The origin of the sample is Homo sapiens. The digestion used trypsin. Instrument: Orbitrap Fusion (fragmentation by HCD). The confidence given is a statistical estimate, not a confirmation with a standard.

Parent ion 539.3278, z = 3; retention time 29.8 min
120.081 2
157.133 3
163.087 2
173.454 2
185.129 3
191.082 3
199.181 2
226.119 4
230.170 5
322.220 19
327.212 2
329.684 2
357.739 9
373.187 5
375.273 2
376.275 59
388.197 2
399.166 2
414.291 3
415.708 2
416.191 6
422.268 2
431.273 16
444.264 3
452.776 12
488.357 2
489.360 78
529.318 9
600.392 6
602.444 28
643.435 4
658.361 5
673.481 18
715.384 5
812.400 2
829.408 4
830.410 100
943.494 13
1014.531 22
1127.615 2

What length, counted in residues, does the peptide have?
Peptide length = 11 residues.

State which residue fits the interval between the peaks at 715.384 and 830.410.
Spacing 115.026 -> aspartate (D), residue mass 115.027.

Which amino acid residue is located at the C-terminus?
Lysine, written K.

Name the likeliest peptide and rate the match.
[TMT6plex]-ALDEGDIALLK[TMT6plex]
Est. probability: 99%

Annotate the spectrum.
y1+ +K[TMT6plex] = 376.275, y2+ +L = 489.360, y3+ +L = 602.444, y4+ +A = 673.481, b2+ +[TMT6plex]-AL = 414.291, b3+ +D = 529.318, b4+ +E = 658.361, b5+ +G = 715.384, b6+ +D = 830.410, b7+ +I = 943.494, b8+ +A = 1014.531, b9+ +L = 1127.615, b6-H2O+ = 812.400, int(IA-CO) = 157.133, int(IA) = 185.129, whole tag = 230.170

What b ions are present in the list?
b2, b3, b4, b5, b6, b7, b8 and b9.

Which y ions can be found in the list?
y1, y2, y3 and y4.